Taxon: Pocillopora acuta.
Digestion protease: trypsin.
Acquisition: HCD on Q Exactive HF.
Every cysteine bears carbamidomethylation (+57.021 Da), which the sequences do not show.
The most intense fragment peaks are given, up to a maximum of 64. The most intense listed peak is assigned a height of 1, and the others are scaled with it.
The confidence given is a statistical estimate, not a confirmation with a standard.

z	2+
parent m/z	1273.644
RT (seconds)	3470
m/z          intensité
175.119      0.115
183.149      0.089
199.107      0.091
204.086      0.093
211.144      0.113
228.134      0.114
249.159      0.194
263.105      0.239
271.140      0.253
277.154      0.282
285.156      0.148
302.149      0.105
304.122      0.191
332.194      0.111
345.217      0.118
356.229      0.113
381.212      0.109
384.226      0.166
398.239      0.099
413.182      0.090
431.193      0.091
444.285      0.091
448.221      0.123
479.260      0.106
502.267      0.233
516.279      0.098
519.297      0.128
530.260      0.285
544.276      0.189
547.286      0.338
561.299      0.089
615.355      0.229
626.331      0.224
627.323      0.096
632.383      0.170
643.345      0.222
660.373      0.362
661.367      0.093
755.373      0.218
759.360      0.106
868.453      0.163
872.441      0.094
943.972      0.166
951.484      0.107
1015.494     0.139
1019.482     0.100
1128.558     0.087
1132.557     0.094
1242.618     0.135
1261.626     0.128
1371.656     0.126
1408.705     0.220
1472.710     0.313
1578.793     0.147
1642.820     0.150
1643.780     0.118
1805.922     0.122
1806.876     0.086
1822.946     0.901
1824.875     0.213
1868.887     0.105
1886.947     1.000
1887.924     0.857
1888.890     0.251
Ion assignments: y3+ +NAK = 332.194 | y4+ +F = 479.260 | y5+ +F = 626.331 | y6+ +E = 755.373 | y7+ +I = 868.453 | y8+ +M[+15.9949] = 1015.494 | y10+ +NL = 1242.618 | y11+ +E = 1371.656 | y12+ +T = 1472.710 | y14+ +GI = 1642.820 | y16+ +PF = 1886.947 | y16++ = 943.972 | b2+ +LY = 277.154 | b5+ +VGN = 547.286 | b6+ +I = 660.373 | y12-CH4SO+ = 1408.705 | y16-CH4SO+ = 1822.946 | b5-NH3+ = 530.260 | b6-NH3+ = 643.345 | a2+ = 249.159 | a5+ = 519.297 | internal VGN = 271.140 | internal GNI = 285.156 | internal PFG = 302.149 | internal VGNI = 384.226 | internal PFGIT = 516.279
Likeliest peptide: LYVGNIPFGITENLM[+15.9949]IEFFNAK (confidence 90%)
Modifications: oxidation on M15; Formula: C120H180N26O33S; Calculated monoisotopic mass: 2545.2927 Da; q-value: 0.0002; Observed mass: 2545.273 Da; Residues the ladder does not order: L1-Y2, V3-N5, P7-F8, G9-I10, N13-L14, N20-K22